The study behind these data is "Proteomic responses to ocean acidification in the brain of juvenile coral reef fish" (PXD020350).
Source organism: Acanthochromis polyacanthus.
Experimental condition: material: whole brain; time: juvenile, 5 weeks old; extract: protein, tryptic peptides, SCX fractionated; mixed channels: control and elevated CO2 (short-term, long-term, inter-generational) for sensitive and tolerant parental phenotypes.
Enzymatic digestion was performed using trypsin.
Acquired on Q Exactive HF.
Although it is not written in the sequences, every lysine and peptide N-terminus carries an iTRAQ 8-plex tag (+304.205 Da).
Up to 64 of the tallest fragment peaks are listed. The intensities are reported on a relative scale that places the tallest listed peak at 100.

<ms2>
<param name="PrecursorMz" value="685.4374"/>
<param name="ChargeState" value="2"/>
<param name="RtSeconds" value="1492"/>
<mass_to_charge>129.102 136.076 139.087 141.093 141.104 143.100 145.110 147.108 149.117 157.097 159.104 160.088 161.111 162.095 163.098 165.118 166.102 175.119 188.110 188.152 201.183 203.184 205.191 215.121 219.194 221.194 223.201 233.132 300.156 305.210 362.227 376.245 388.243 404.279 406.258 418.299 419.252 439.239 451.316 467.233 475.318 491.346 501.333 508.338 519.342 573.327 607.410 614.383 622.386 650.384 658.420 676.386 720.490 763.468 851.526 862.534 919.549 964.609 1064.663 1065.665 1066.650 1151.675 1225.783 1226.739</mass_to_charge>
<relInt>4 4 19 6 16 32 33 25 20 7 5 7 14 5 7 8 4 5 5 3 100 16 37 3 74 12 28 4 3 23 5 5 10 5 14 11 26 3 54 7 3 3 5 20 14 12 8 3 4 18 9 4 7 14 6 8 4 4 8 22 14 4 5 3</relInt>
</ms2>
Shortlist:
  TLMLVGK: firm, 99%
Modifications: only the fixed ones | Theoretical neutral mass: 1368.8624 Da | Bond coverage: 6 of 6 | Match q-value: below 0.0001 | Source protein: Zgc:152830 (A0A3Q1FQX3) | Protein positions: 258-264 | Observed mass: 1368.860 Da
Fragment assignments: 305.210 is whole tag; 406.258 is b1; 451.316 is y1; 491.346 is a2; 501.333 is b2-H2O; 508.338 is y2; 519.342 is b2; 607.410 is y3; 622.386 is a3; 650.384 is b3; 720.490 is y4; 763.468 is b4; 851.526 is y5; 862.534 is b5; 919.549 is b6; 964.609 is y6